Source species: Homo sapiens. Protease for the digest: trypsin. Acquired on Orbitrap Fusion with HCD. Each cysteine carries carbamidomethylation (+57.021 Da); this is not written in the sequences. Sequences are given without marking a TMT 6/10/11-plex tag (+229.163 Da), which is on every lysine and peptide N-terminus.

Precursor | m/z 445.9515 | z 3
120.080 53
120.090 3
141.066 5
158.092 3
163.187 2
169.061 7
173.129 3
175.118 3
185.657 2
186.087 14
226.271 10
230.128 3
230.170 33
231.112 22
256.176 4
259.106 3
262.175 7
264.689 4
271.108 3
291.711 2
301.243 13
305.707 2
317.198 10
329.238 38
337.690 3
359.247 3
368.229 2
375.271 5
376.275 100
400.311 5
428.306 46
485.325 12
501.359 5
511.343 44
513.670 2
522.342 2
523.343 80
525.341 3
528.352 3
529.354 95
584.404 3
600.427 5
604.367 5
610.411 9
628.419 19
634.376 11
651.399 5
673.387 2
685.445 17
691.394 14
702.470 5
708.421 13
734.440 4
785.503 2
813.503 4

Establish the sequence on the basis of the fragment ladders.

The precursor at m/z 445.9515, charge 3+, has a neutral mass of 1334.833 Da.

The y series is read from the C-terminus and starts from water plus a proton (19.018):
y1 376.275: +357.257 = K(+229.16)
y2 523.343: +147.068 = F
y3 651.399: +128.056 = Q
y4 708.421: +57.022 = G
End of the y ladder to MH+: 627.42 = residues not identified by this step

b ladder, starting at 1.007 for a proton, read from the N-terminus:
b1 329.238: +328.231 = V with the terminal +229.16
b2 428.306: +99.068 = V
b3 529.354: +101.048 = T
b4 628.419: +99.065 = V
b5 685.445: +57.026 = G
b6 813.503: +128.058 = Q
The whole peptide (MH+ - H2O) lies 504.33 above the last b ion, matching a gap that may be F + K(+229.16) (this step gives no order)

Peptide match VVTVGQFK; calc. mass 1334.833 Da.

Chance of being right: 99%
Annotated peaks: 120.08 F immonium | 158.09 internal-GQ-CO | 186.09 internal-GQ | 230.17 whole tag | 262.18 y2++ | 301.24 a1 | 329.24 b1 | 359.25 y1-NH3 | 376.28 y1 | 400.31 a2 | 428.31 b2 | 501.36 a3 | 511.34 b3-H2O | 523.34 y2 | 529.35 b3 | 600.43 a4 | 610.41 b4-H2O | 628.42 b4 | 634.38 y3-NH3 | 651.40 y3 | 685.45 b5 | 691.39 y4-NH3 | 708.42 y4 | 785.50 a6 | 813.50 b6